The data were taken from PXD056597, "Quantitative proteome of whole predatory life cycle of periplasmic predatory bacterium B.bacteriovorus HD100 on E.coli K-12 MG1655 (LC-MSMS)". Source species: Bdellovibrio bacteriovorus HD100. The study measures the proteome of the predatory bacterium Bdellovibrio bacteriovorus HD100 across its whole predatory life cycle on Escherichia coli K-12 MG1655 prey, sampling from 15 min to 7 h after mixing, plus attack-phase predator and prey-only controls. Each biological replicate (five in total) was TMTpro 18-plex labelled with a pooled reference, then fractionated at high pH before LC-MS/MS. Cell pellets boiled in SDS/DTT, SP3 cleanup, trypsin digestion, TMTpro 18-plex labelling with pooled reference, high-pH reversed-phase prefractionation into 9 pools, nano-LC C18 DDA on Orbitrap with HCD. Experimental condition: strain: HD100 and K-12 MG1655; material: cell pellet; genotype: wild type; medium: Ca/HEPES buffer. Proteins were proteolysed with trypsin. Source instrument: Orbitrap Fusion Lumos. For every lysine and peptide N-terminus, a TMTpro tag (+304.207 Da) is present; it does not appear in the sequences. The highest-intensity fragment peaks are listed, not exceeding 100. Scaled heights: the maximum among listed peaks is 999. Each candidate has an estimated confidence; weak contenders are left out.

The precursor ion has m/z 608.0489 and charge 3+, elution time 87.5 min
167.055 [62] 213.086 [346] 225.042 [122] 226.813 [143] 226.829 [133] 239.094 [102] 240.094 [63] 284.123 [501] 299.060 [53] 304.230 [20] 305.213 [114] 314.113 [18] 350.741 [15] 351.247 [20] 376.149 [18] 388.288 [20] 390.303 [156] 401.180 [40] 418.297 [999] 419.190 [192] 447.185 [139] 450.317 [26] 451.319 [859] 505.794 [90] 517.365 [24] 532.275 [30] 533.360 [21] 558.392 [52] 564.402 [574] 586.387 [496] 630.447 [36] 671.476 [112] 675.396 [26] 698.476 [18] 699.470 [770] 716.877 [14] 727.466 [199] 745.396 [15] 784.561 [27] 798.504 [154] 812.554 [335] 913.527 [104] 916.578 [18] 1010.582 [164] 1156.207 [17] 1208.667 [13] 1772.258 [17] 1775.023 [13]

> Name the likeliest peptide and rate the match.
1) IPALIPDAYIK: 99%

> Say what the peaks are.
213.086: PD internal
284.123: PDA internal
305.213: tag ion
390.303: a1
418.297: b1
447.185: PDAY internal
451.319: y1
505.794: y6++
558.392: a3
564.402: y2
586.387: b3
671.476: a4
699.470: b4
727.466: y3
784.561: a5
798.504: y4
812.554: b5
913.527: y5
1010.582: y6